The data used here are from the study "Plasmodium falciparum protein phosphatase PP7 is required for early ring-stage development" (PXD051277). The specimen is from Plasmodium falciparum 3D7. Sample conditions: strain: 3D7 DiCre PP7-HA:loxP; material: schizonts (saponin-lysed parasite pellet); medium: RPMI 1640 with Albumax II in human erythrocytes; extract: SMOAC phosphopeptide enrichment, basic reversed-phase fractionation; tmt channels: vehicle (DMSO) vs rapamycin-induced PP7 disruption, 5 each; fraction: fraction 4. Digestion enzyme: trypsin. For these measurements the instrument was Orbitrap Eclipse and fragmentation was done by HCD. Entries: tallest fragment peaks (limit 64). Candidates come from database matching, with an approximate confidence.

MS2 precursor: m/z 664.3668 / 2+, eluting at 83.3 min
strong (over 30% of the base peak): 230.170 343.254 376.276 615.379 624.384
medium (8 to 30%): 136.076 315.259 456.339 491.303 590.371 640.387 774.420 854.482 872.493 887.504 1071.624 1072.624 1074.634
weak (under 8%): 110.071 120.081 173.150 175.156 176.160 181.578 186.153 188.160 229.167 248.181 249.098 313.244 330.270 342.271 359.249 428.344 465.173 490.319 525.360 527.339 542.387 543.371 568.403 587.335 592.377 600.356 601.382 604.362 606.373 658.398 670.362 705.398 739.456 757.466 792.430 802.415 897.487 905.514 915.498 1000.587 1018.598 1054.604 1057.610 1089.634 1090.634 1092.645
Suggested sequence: [+229.1629]-ILS[+79.9663]DVDK[+229.1629] (tentative) / [+229.1629]-IIS[+79.9663]DVDK[+229.1629] (tentative)
The sequence fits with Ile and with Leu.
Measured neutral mass: 1326.719 Da
Matched peaks for the first candidate: 230.170 is whole tag; 315.259 is a1+; 343.254 is b1+; 359.249 is y1-NH3+; 376.276 is y1+; 428.344 is a2+; 456.339 is b2+; 491.303 is y2+; 525.360 is b3-H3PO4+; 590.371 is y3+; 615.379 is p-H3PO4++; 640.387 is b4-H3PO4+; 705.398 is y4+; 739.456 is b5-H3PO4+; 774.420 is y5-H3PO4+; 854.482 is b6-H3PO4+; 887.504 is y6-H3PO4+